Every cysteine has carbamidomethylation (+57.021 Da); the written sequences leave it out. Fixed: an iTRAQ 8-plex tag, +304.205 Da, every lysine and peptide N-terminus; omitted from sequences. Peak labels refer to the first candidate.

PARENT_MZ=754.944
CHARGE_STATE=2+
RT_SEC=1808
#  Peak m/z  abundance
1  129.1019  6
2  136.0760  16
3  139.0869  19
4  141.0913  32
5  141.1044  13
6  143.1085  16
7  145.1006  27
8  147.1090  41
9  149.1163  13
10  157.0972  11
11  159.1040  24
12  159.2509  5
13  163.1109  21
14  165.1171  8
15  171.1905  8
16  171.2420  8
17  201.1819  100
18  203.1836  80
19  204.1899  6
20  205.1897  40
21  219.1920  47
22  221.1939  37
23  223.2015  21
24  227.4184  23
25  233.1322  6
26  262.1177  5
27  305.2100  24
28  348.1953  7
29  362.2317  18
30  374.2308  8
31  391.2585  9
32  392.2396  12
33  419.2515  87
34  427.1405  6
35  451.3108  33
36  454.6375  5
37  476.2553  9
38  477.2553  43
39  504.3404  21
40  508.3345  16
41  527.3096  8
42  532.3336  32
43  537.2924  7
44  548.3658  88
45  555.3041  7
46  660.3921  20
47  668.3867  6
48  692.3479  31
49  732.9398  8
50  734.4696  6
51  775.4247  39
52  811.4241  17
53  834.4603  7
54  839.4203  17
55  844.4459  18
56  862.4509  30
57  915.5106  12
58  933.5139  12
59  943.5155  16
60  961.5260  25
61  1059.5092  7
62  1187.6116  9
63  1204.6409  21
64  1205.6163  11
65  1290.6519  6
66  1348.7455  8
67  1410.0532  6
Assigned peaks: 305.2100: cleaved tag | 391.2585: a1 | 419.2515: b1 | 451.3108: y1 | 504.3404: a2 | 532.3336: b2 | 548.3658: y2 | 660.3921: b3 | 734.4696: y4 | 775.4247: b4 | 834.4603: a5 | 844.4459: b5-H2O | 862.4509: b5 | 943.5155: b6-H2O | 961.5260: b6
Proposed peptides:
1) NIQDSVPK (99%)
Modifications: only the fixed ones
Elemental formula: C52[13C]14H113N17[15N]2O20
Calculated mass: 1507.8820 Da
Explained intensity: 32%
Backbone bonds with an ion: 7 of 7
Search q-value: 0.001
Measured neutral mass: 1507.873 Da

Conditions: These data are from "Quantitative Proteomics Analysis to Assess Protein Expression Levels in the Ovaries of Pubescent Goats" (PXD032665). Sample organism: Capra hircus. Conditions of this sample: strain: Anhui white goat; material: ovary; itraq mix: prepubertal and pubertal ovaries. Proteins were subjected to digestion with trypsin. Instrument | Q Exactive HF.